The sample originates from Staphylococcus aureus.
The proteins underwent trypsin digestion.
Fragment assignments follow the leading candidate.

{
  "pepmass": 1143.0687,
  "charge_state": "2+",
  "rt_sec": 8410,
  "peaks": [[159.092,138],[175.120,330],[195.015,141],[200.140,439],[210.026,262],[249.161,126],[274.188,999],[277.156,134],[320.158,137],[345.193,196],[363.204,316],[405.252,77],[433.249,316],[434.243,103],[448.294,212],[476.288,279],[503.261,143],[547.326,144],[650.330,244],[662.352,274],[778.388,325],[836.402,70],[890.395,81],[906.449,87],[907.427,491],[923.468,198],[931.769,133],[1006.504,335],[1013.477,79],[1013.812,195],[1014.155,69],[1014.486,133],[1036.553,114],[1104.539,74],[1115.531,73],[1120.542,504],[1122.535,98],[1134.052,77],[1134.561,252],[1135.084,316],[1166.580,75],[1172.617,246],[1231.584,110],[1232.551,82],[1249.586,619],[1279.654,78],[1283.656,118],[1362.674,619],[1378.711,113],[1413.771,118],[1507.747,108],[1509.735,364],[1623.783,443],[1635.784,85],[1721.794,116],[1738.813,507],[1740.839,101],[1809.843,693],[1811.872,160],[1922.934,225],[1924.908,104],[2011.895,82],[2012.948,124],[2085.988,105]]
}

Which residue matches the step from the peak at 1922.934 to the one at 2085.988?
Peak-to-peak difference 163.054; matches tyrosine (Y), residue mass 163.063.

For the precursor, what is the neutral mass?
2284.123 Da. Working: subtract the proton mass 1.00728 from the m/z, then multiply by 2.

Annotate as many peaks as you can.
y1 +R	175.120
y2 +V	274.188
y4 +ND	503.261
y5 +F	650.330
y6 +Q	778.388
y7 +E	907.427
y8 +V	1006.504
y9 +N	1120.542
y10 +E	1249.586
y11 +L	1362.674
y12 +F	1509.735
y13 +N	1623.783
y14 +D	1738.813
y15 +A	1809.843
y16 +I	1922.934
y17 +Y	2085.988
b2 +AK	200.140
b3 +Y	363.204
b4 +I	476.288
b5 +A	547.326
b6 +D	662.352
b8 +NF	923.468
b9 +L	1036.553
b11 +EN	1279.654
b12 +V	1378.711
b13 +E	1507.747
y7-NH3	890.395
y10-H2O	1231.584
y10-NH3	1232.551
y14-NH3	1721.794
b3-H2O	345.193
b8-NH3	906.449
a4	448.294
parent-H2O++	1134.052
parent-NH3++	1134.561
internal YI-CO	249.161
internal YI	277.156
internal KYI	405.252

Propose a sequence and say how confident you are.
AKYIADNFLENVEQFNDVR, almost certain, 99%

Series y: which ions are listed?
y1, y2, y4, y5, y6, y7, y8, y9, y10, y11, y12, y13, y14, y15, y16 and y17.

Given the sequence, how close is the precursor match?
Theoretical m/z 1143.0635; mass error +4.6 ppm.

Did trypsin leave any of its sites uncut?
1 left uncut: after K2.